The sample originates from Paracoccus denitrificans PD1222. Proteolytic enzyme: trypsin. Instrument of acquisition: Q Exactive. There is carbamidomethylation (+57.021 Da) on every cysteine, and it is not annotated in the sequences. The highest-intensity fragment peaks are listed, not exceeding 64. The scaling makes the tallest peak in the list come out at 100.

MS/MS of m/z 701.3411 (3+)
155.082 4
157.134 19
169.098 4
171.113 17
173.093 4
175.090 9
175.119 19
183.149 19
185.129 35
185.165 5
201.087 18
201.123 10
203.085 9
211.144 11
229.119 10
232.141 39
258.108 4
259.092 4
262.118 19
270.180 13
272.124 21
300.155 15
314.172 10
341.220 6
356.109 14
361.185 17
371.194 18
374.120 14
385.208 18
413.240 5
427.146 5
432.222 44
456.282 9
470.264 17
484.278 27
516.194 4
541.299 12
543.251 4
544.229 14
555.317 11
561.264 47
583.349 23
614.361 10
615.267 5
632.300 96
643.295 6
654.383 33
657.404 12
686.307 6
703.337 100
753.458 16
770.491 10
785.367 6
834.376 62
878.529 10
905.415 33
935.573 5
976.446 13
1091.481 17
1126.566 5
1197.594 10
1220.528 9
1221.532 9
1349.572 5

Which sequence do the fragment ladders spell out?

The precursor at m/z 701.3411, charge 3+, has a neutral mass of 2101.001 Da.

Start at 19.018 (water plus a proton) and follow the y series from the C-terminus:
y1 175.119: +156.101 = R
y2 232.141: +57.022 = G
y3 361.185: +129.044 = E
y4 432.222: +71.037 = A
y5 561.264: +129.042 = E
y6 632.300: +71.036 = A
y7 703.337: +71.037 = A
y8 834.376: +131.039 = M
y9 905.415: +71.039 = A
y10 976.446: +71.031 = A
y11 1091.481: +115.035 = D
y12 1220.528: +129.047 = E
y13 1349.572: +129.044 = E
Last y -> MH+ (whole peptide): 752.44 = an unread stretch

b series, read from the N-terminus, beginning at a proton (1.007):
b2 185.129: +184.122 = perhaps A + L/I (order unknown)
b3 314.172: +129.043 = E
b4 385.208: +71.036 = A
b5 484.278: +99.070 = V
b6 583.349: +99.071 = V
b7 654.383: +71.034 = A
b8 753.458: +99.075 = V
b 1126.566: +373.108 = an unread stretch
b 1197.594: +71.028 = A

These singly charged ions give only part of the sequence: [gap 184.122]EAVVAVEEDAAMAAEAEGR.

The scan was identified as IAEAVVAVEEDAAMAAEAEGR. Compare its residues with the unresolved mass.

The gap of 184.122 is IA, calculated 184.121.
Whole peptide: calculated 2101.000 Da, measured 2101.001.

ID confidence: 0.99
Marked peaks: 157.134 (a2+); 171.113 (int AV); 173.093 (int AE-CO); 175.090 (int AM-CO); 175.119 (y1+); 185.129 (b2+); 201.087 (int AE); 201.123 (int VE-CO); 203.085 (int AM); 229.119 (int VE); 232.141 (y2+); 258.108 (int DAA); 259.092 (int EE); 270.180 (int AVV); 272.124 (int AEA); 300.155 (int EAV); 314.172 (b3+); 341.220 (int AVVA); 356.109 (int EED-H2O); 361.185 (y3+); 371.194 (int AEAV); 374.120 (int EED); 385.208 (b4+); 432.222 (y4+); 456.282 (a5+); 484.278 (b5+); 543.251 (y5-H2O+); 561.264 (y5+); 583.349 (b6+); 615.267 (y6-NH3+); 632.300 (y6+); 654.383 (b7+); 686.307 (y7-NH3+); 703.337 (y7+); 753.458 (b8+); 834.376 (y8+); 905.415 (y9+); 976.446 (y10+); 1091.481 (y11+); 1126.566 (b11+); 1197.594 (b12+); 1220.528 (y12+); 1221.532 (y12+ 13C); 1349.572 (y13+)